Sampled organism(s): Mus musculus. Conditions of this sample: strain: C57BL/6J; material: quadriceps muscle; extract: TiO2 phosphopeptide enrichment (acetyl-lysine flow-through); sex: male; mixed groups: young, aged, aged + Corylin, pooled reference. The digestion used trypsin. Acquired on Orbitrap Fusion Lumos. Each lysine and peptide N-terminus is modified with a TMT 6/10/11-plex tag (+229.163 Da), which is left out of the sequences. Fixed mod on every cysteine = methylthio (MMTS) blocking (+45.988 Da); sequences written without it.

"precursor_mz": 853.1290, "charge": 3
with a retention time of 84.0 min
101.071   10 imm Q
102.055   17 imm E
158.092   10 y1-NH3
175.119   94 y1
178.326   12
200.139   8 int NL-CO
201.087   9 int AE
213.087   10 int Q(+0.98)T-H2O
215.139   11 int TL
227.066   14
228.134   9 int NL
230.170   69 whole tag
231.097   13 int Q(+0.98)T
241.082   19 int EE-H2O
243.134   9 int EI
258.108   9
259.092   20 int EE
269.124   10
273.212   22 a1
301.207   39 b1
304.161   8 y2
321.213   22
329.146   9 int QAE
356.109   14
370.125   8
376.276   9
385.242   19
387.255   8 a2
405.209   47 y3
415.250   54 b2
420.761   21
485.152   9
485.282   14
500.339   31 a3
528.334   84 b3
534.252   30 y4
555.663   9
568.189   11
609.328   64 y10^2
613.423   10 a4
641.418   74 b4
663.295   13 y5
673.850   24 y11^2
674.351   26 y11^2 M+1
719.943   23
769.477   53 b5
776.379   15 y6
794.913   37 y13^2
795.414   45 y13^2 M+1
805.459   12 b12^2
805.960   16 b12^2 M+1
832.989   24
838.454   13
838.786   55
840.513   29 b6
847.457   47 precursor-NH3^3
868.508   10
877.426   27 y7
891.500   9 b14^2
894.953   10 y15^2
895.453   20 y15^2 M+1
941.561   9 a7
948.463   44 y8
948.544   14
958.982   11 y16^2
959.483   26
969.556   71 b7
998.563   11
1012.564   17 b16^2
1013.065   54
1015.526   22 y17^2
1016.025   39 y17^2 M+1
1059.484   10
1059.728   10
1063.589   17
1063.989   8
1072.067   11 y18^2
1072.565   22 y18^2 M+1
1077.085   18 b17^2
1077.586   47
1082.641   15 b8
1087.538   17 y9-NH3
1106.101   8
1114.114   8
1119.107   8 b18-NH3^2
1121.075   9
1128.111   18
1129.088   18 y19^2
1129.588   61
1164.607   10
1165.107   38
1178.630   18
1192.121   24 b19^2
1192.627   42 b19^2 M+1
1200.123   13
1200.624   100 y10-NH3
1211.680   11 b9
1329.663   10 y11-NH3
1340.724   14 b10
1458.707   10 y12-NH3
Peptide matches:
1. ANLLQAEIEELRATLEQ(+0.98)TER (confidence 99%)
Elemental formula: C106[13C]4H186N29[15N]O39 | Monoisotopic mass: 2556.3598 Da | Share of listed intensity explained: 71% | Cleavages seen: 18 of 19 | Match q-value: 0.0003 | Observed mass: 2556.365 Da